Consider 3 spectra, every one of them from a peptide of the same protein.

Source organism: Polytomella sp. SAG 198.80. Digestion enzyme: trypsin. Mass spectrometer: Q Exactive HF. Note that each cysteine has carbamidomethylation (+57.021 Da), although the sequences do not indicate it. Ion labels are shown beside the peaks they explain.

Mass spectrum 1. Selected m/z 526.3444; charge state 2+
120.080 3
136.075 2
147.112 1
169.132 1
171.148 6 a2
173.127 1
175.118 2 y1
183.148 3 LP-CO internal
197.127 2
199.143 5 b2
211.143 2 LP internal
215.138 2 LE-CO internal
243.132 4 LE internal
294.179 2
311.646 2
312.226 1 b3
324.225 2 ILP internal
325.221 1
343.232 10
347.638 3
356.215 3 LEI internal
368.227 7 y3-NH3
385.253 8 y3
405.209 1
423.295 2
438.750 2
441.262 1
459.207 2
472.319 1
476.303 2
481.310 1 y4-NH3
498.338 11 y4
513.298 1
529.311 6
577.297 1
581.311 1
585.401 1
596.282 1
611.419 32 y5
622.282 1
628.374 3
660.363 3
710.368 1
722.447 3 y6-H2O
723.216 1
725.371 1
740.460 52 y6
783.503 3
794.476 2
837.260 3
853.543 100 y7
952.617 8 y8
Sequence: VVLEILPLR
ID confidence: 99%

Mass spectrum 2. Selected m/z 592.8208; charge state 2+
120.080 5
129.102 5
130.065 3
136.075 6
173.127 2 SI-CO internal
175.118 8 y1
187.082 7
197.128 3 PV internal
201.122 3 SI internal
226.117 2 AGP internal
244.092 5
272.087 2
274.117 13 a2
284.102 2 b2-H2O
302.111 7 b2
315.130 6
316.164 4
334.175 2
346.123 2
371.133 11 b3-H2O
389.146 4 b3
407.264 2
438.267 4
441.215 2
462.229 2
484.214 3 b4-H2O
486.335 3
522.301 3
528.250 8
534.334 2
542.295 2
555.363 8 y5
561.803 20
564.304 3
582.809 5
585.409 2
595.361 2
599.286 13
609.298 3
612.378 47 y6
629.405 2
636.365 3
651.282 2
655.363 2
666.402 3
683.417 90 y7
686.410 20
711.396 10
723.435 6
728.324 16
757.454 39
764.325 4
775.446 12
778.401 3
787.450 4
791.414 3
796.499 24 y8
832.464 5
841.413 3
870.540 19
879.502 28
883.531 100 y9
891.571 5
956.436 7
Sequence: DWSIAGPVLAR
ID confidence: 99%

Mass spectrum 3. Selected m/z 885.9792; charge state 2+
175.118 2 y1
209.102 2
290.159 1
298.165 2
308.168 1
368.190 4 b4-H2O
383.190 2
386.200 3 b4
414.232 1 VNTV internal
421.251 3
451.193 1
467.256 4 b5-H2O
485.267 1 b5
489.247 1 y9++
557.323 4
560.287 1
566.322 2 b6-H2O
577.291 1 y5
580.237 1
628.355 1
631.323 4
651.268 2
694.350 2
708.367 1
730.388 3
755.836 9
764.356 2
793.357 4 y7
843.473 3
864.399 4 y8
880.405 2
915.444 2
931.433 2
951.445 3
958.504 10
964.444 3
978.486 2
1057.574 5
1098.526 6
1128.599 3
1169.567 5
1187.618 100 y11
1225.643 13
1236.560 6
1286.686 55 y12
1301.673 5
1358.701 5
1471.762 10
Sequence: AVNTVVPLLASESESVR
ID confidence: 99%

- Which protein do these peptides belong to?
  Ribosomal RNA-processing protein 12-like conserved domain-containing protein (PPAR00522_LOCUS19090, A0A7S0VI80, Polytomella parva).

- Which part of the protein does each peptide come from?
  DWSIAGPVLAR (208-218), AVNTVVPLLASESESVR (219-235), VVLEILPLR (397-405).

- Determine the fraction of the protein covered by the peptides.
  7%, that is 37 of 541 residues.